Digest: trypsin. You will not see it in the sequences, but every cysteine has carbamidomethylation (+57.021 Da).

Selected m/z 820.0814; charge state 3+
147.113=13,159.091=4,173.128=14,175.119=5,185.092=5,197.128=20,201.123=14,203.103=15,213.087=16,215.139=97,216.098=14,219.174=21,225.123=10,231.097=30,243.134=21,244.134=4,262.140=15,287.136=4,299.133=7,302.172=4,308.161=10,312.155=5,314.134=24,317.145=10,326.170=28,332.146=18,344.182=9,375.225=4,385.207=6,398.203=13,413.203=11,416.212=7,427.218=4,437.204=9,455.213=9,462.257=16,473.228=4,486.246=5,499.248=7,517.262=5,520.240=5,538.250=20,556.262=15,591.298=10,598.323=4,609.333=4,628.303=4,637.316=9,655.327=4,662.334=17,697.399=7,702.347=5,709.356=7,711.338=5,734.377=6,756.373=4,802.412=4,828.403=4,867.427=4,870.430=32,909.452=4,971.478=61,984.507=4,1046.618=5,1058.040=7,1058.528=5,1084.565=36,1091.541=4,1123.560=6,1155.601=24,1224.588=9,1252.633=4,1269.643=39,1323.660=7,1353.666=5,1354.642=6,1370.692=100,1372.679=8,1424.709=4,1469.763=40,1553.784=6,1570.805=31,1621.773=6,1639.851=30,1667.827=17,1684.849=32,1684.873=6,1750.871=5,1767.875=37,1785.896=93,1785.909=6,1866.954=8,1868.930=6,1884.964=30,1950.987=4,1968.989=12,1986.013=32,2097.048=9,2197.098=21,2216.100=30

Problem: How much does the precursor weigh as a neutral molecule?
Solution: Take the m/z, subtract 1.00728, multiply what remains by 3, and you get 2457.222 Da.

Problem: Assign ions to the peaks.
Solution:
ion	m/z
y1	147.113
y2	262.140
y3	375.225
y4	462.257
y5	591.298
y6	662.334
y8	870.430
y9	971.478
y9 2+	486.246
y10	1084.565
y11	1155.601
y12	1269.643
y13	1370.692
y14	1469.763
y15	1570.805
y16	1684.849
y17	1785.896
y18	1884.964
y19	1986.013
y20 2+	1058.040
y21	2216.100
b2	243.134
b3	344.182
b4	473.228
b21	2197.098
y13-NH3	1353.666
y15-NH3	1553.784
y16-NH3	1667.827
y17-H2O	1767.875
y18-H2O	1866.954
y19-NH3	1968.989
y19-H2O 2+	984.507
y20-H2O	2097.048
b2-H2O	225.123
b3-H2O	326.170
b4-H2O	455.213
b5-H2O	556.262
b6-H2O	655.327
b7-H2O	756.373
a2	215.139
int. TV-CO	173.128
int. TV	201.123
int. TE-CO	203.103
int. TE-H2O	213.087
int. TN	216.098
int. TE	231.097
int. TNA	287.136
int. TNT-H2O	299.133
int. TVT	302.172
int. TET-H2O	314.134
int. TNT	317.145
int. TET	332.146
int. TVTN	416.212

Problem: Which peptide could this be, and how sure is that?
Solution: EITETVTNTVTNAITHAAESLDK (99%)

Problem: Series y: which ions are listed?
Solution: y1, y2, y3, y4, y5, y6, y8, y9, y10, y11, y12, y13, y14, y15, y16, y17, y18, y19, y20 and y21.

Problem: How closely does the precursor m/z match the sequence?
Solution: Theoretical m/z 820.0818; mass error -0.4 ppm.

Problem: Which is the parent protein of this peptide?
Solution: Protein FAM25A (FAM25A, B3EWG3), residues 64 to 86.

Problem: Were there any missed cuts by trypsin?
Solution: There are none.